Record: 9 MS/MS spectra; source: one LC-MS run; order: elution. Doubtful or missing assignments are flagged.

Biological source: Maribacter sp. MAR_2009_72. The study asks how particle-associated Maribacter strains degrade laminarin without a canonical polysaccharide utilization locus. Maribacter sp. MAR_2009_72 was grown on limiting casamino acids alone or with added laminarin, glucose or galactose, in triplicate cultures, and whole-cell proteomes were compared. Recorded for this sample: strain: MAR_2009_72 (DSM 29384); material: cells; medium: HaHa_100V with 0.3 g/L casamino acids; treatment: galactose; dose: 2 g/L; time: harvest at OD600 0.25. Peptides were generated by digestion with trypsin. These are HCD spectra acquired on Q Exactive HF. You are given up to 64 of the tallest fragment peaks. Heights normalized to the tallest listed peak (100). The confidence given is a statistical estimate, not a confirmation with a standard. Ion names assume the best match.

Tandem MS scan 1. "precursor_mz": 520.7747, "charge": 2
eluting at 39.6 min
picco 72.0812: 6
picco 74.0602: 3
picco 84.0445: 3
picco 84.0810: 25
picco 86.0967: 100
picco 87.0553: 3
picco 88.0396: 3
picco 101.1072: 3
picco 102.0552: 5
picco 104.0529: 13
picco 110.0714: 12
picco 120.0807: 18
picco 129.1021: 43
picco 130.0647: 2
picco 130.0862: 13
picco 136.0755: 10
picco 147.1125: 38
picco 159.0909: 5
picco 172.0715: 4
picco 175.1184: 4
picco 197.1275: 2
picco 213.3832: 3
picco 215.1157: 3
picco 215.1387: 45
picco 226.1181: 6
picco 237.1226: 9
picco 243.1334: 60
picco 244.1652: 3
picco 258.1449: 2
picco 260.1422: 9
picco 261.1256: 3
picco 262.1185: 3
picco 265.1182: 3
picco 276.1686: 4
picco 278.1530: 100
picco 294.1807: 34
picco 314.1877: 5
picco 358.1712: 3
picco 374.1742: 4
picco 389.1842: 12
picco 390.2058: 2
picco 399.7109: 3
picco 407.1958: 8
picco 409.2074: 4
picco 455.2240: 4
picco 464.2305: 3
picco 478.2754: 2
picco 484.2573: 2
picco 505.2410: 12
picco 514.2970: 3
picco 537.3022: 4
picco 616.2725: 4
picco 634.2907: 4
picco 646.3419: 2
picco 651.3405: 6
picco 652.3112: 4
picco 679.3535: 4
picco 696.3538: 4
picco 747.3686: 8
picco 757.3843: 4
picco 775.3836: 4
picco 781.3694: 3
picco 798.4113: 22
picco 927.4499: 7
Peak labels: 147.1125 y1, 294.1807 y2, 409.2074 y3, 537.3022 y4, 651.3405 y5, 798.4113 y6, 399.7109 y6(2+), 927.4499 y7, 464.2305 y7(2+), 243.1334 b2, 390.2058 b3, 747.3686 b6, 129.1021 y1-18, 130.0862 y1-17, 276.1686 y2-18, 455.2240 y7-18(2+), 215.1387 a2, 262.1185 int(FN), 358.1712 int(NKD), 505.2410 int(FNKD), 84.0445 imm. E-18, 84.0810 imm. K-17, 86.0967 imm. L/I, 87.0553 imm. N, 88.0396 imm. D, 101.1072 imm. K, 102.0552 imm. E, 120.0807 imm. F
Putative IDs:
* IEFNKDFK, very high

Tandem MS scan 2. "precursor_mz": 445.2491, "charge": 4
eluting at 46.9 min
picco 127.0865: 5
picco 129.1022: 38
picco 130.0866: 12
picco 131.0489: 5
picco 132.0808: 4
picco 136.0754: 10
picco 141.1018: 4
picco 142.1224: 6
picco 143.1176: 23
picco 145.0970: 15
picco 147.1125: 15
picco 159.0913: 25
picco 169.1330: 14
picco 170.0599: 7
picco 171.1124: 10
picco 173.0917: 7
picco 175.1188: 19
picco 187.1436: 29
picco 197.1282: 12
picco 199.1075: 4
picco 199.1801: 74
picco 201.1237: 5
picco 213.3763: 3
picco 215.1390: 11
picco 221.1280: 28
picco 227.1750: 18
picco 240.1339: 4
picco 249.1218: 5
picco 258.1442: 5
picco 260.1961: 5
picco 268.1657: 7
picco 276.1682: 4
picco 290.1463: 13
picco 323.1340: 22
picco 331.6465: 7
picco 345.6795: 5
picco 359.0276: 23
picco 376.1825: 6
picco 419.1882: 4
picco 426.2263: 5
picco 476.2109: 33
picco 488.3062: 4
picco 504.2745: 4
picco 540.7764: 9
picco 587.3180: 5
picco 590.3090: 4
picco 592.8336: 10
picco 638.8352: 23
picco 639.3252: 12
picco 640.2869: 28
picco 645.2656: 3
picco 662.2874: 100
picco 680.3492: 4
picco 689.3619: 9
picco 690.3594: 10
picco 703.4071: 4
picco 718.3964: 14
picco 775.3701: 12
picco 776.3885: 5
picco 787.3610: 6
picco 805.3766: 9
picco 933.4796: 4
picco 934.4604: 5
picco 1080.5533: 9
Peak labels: 147.1125 y1, 376.1825 y3, 504.2745 y4, 690.3594 y5, 345.6795 y5(2+), 805.3766 y6, 933.4796 y7, 1080.5533 y8, 540.7764 y8(2+), 590.3090 y9(2+), 638.8352 y10(2+), 426.2263 y10(3+), 689.3619 y11(2+), 173.0917 b2, 129.1022 y1-18, 130.0866 y1-17, 787.3610 y6-18, 680.3492 y11-18(2+), 268.1657 b3-18, 145.0970 a2, 587.3180 int(PVFKD), 159.0913 imm. W
Putative IDs:
* ATIITPVFKDWKNDK at M+2, very high

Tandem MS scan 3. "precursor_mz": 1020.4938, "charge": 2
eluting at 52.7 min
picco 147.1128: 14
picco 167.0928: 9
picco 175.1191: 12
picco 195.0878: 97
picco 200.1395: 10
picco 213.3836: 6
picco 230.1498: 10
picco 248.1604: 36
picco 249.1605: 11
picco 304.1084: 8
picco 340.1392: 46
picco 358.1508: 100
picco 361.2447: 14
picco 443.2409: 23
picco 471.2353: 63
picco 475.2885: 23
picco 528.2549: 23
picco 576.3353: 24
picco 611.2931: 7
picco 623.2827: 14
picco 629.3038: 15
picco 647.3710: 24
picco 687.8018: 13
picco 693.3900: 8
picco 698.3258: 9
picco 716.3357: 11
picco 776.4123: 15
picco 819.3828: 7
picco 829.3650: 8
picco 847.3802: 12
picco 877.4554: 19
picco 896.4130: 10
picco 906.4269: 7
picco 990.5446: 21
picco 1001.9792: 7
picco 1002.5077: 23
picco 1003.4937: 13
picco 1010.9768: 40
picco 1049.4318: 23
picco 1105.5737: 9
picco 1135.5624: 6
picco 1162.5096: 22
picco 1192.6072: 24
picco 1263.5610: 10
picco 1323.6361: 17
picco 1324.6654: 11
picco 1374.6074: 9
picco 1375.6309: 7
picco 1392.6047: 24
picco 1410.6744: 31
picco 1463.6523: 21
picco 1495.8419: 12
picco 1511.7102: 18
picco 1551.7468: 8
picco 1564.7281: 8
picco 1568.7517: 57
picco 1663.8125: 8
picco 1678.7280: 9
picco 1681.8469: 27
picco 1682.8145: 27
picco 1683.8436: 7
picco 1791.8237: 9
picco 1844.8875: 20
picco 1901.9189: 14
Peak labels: 147.1128 y1, 248.1604 y2, 361.2447 y3, 475.2885 y4, 576.3353 y5, 647.3710 y6, 776.4123 y7, 877.4554 y8, 990.5446 y9, 1105.5737 y10, 1192.6072 y11, 1323.6361 y12, 1410.6744 y13, 1511.7102 y14, 1568.7517 y15, 1681.8469 y16, 1844.8875 y17, 1901.9189 y18, 195.0878 b2, 358.1508 b3, 471.2353 b4, 528.2549 b5, 629.3038 b6, 716.3357 b7, 847.3802 b8, 1049.4318 b10, 1162.5096 b11, 1263.5610 b12, 1392.6047 b13, 1463.6523 b14, 1678.7280 b16, 1791.8237 b17, 896.4130 b17(2+), 230.1498 y2-18, 1663.8125 y16-18, 340.1392 b3-18, 611.2931 b6-18, 698.3258 b7-18, 829.3650 b8-18, 623.2827 b12-18(2+), 1374.6074 b13-18, 687.8018 b13-18(2+), 167.0928 a2, 443.2409 a4, 819.3828 a8, 1010.9768 p-18(2+)
Putative IDs:
* HGYIGTSMSDLTEATNLTK at M+1, very high

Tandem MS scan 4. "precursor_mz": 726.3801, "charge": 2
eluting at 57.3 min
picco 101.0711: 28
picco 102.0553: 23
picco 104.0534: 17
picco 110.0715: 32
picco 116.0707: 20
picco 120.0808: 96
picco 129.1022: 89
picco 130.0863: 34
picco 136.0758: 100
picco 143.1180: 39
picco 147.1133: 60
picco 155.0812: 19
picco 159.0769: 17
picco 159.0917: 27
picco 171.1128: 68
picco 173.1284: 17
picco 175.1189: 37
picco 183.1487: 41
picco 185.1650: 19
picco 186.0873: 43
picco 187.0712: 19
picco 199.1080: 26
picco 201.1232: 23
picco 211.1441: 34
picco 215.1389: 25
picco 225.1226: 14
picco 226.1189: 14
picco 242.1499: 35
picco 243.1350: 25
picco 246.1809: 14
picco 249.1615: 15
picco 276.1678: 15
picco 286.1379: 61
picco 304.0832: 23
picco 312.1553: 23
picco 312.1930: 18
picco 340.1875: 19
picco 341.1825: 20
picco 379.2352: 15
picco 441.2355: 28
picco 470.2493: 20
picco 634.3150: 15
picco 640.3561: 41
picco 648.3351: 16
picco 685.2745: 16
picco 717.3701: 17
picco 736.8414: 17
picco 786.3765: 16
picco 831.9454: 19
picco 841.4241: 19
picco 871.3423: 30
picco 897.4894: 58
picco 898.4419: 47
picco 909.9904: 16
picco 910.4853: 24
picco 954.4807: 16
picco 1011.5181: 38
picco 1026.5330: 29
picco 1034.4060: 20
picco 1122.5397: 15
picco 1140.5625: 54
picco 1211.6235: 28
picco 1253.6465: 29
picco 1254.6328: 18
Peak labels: 147.1133 y1, 648.3351 y5, 898.4419 y7, 1011.5181 y8, 1140.5625 y9, 1253.6465 y10, 199.1080 b2, 312.1930 b3, 441.2355 b4, 129.1022 y1-18, 130.0863 y1-17, 171.1128 a2, 717.3701 p-18(2+), 340.1875 int(PLE), 101.0711 imm. Q, 102.0553 imm. E, 104.0534 imm. M, 136.0758 imm. Y
Putative IDs:
* TPLELSYMQVE[Methyl]K, moderate

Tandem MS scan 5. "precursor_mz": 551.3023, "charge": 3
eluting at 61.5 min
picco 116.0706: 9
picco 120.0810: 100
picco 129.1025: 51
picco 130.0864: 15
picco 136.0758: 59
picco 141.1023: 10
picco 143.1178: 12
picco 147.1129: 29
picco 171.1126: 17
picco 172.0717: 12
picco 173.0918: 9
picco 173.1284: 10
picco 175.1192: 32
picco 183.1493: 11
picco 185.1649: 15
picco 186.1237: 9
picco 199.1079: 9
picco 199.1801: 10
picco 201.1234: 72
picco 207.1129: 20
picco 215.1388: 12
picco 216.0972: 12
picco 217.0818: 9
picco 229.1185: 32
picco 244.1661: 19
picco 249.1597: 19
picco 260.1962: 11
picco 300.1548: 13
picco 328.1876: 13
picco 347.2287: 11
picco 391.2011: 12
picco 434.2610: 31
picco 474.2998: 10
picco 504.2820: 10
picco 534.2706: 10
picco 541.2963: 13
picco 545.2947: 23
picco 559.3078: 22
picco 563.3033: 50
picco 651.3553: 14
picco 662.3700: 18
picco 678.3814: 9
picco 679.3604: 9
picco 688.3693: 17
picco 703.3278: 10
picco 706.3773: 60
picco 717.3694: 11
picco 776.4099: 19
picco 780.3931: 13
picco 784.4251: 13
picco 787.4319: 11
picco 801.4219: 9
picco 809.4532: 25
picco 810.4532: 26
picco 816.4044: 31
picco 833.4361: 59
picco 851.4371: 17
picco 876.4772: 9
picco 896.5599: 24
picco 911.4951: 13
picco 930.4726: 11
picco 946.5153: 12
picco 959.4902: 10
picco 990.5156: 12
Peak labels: 147.1129 y1, 260.1962 y2, 347.2287 y3, 434.2610 y4, 563.3033 y5, 662.3700 y6, 776.4099 y7, 833.4361 y8, 946.5153 y9, 559.3078 b5, 706.3773 b6, 876.4772 b8, 990.5156 b9, 545.2947 b10(2+), 129.1025 y1-18, 130.0864 y1-17, 816.4044 y8-17, 199.1079 b2-17, 541.2963 b5-18, 688.3693 b6-18, 678.3814 a6, 143.1178 int(LG-28), 171.1126 int(LG), 172.0717 int(GN), 173.1284 int(SL-28), 201.1234 int(SL), 217.0818 int(ES), 229.1185 int(VE), 120.0810 imm. F
Putative IDs:
* KSLE[Methyl]SFLGNVESSLK, moderate

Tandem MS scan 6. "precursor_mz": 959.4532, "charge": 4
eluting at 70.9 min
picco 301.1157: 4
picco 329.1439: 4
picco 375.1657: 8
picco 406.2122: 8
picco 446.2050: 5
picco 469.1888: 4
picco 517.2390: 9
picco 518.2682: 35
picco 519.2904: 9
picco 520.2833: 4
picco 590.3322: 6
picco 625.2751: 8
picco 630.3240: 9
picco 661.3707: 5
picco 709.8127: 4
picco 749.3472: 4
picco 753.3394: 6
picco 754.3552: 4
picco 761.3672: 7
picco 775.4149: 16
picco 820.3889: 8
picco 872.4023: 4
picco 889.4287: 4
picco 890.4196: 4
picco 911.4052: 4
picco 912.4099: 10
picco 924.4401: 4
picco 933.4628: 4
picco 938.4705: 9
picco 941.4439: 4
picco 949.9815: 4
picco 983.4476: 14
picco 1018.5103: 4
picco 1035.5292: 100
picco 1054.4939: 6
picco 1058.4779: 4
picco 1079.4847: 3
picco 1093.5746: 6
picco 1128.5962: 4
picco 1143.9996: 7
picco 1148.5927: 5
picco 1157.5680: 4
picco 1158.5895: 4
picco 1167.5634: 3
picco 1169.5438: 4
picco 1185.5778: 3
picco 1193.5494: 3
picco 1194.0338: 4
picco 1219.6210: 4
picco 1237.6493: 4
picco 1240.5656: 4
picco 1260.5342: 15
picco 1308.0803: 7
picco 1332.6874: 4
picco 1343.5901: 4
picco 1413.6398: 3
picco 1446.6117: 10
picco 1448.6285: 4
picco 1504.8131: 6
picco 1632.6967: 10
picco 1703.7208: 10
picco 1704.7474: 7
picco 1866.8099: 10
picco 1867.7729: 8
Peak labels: 406.2122 y3, 519.2904 y4, 590.3322 y5, 661.3707 y6, 775.4149 y7, 938.4705 y8, 1035.5292 y9, 518.2682 y9(2+), 1148.5927 y10, 469.1888 b4, 625.2751 b6, 753.3394 b8, 911.4052 b10, 1058.4779 b11, 1260.5342 b13, 1446.6117 b14, 1632.6967 b15, 1703.7208 b16, 1866.8099 b17, 1079.4847 b19(2+), 1143.9996 b20(2+), 1193.5494 b21(2+), 1308.0803 b23(2+), 1343.5901 b24(2+), 1448.6285 b26(2+), 1018.5103 y9-17, 1185.5778 y20-18(2+), 301.1157 int(NDA), 329.1439 int(VND), 375.1657 int(PYN), 446.2050 int(PYNA), 517.2390 int(PYNAA), 630.3240 int(PYNAAI), 912.4099 b10 iso1
Putative IDs:
* MAEHGVGAGTFSDWWAYKYEVNDAIPYNAAIMQK at M+1, very high

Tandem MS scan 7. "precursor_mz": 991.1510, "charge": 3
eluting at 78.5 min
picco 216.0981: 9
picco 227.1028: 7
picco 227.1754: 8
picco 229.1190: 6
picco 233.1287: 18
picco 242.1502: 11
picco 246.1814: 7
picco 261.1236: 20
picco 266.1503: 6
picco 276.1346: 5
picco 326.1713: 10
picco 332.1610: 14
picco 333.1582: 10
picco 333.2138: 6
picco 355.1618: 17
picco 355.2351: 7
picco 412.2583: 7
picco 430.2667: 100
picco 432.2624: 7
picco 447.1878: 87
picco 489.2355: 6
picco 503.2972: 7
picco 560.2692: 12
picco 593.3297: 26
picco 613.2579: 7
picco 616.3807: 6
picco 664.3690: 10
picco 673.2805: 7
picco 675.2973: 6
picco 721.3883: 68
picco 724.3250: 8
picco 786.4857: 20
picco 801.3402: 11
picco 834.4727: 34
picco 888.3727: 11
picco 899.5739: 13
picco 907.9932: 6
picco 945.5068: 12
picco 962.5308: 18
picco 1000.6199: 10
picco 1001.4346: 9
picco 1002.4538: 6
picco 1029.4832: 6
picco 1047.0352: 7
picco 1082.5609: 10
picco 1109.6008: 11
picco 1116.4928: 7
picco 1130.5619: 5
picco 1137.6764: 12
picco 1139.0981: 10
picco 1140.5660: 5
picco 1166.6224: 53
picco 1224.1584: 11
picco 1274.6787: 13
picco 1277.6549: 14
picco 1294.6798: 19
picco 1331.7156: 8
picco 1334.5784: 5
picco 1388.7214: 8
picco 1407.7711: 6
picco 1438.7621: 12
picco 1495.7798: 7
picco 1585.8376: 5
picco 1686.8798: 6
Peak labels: 246.1814 y2, 333.2138 y3, 430.2667 y4, 593.3297 y5, 664.3690 y6, 721.3883 y7, 834.4727 y8, 962.5308 y9, 1109.6008 y10, 1166.6224 y11, 1294.6798 y12, 1407.7711 y13, 229.1190 b2, 326.1713 b3, 489.2355 b4, 560.2692 b5, 675.2973 b6, 1116.4928 b10, 412.2583 y4-18, 945.5068 y9-17, 1277.6549 y12-17, 216.0981 int(QS), 227.1028 int(PE), 233.1287 int(PY-28), 242.1502 int(LQ), 261.1236 int(PY), 276.1346 int(FQ), 332.1610 int(PYA), 333.1582 int(QGF), 355.1618 int(PEQ), 447.1878 int(PYAD), 673.2805 int(PYADPE)
Putative IDs:
* DLPYADPEQSFGAGNLQGFQIGAYPSVK at M+2, high

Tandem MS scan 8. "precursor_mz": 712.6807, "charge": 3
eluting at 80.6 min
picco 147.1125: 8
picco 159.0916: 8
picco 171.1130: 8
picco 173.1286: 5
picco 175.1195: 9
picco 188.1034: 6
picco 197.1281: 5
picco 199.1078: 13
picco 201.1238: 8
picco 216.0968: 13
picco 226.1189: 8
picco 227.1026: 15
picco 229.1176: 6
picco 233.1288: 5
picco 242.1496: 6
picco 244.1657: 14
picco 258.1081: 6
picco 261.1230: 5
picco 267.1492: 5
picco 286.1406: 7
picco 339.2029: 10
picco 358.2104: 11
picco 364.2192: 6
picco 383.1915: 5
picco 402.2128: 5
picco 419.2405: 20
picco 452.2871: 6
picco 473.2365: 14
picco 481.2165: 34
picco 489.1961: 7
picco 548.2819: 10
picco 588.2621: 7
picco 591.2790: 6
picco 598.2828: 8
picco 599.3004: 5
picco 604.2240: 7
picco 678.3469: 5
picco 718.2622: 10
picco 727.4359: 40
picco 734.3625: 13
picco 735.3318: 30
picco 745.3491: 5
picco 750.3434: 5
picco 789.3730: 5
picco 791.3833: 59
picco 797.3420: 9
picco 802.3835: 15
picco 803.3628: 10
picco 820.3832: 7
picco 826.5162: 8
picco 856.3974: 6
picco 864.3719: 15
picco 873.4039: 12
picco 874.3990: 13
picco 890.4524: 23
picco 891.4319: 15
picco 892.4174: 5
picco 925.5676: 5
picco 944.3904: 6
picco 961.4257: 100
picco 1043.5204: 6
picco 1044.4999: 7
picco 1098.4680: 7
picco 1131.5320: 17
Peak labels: 147.1125 y1, 244.1657 y2, 358.2104 y3, 473.2365 y4, 588.2621 y5, 735.3318 y6, 864.3719 y7, 961.4257 y8, 481.2165 y8(2+), 1131.5320 y10, 216.0968 b2, 820.3832 b8, 944.3904 y8-17, 598.2828 b6-18, 745.3491 b7-18, 803.3628 b8-17, 873.4039 b9-18, 874.3990 b9-17, 1043.5204 b11-18, 1044.4999 b11-17, 188.1034 a2, 171.1130 int(LG), 199.1078 int(PE-28), 227.1026 int(PE), 242.1496 int(GAL), 489.1961 int(PEFD), 604.2240 int(PEFDD)
Putative IDs:
* NTDATLFGALGLPEFDDNPK at M+1, very high

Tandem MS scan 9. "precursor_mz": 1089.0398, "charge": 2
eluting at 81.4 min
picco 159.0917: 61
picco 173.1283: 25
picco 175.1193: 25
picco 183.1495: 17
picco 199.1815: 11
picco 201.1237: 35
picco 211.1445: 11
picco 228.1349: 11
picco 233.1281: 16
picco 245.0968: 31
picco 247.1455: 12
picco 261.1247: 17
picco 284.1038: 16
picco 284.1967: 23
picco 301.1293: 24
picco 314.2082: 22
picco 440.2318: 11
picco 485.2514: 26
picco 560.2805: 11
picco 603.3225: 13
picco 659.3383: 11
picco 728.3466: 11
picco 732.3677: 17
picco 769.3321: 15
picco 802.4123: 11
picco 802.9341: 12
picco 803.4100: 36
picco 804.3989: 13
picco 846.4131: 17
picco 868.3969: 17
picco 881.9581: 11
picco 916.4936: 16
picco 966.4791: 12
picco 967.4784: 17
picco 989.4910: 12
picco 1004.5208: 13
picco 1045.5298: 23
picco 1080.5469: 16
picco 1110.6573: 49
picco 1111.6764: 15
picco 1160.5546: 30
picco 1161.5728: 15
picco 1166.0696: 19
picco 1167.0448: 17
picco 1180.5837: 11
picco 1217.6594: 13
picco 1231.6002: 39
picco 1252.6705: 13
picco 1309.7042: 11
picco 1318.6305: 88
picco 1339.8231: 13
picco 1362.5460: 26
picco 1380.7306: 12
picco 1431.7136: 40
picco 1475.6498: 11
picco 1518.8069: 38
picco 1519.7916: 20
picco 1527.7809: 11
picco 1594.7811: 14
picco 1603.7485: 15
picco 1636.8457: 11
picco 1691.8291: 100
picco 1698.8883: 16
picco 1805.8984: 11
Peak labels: 175.1193 y1, 603.3225 y4, 732.3677 y5, 803.4100 y6, 916.4936 y7, 1045.5298 y8, 1160.5546 y9, 1231.6002 y10, 1318.6305 y11, 1431.7136 y12, 1594.7811 y13, 1691.8291 y14, 846.4131 y14(2+), 1805.8984 y15, 485.2514 b4, 728.3466 b6-17, 173.1283 int(LS-28), 201.1237 int(LS), 233.1281 int(PY-28), 261.1247 int(PY), 301.1293 int(WN), 159.0917 imm. W
Putative IDs:
* LAWNPYLSADEIAEEWLR at M+1, very high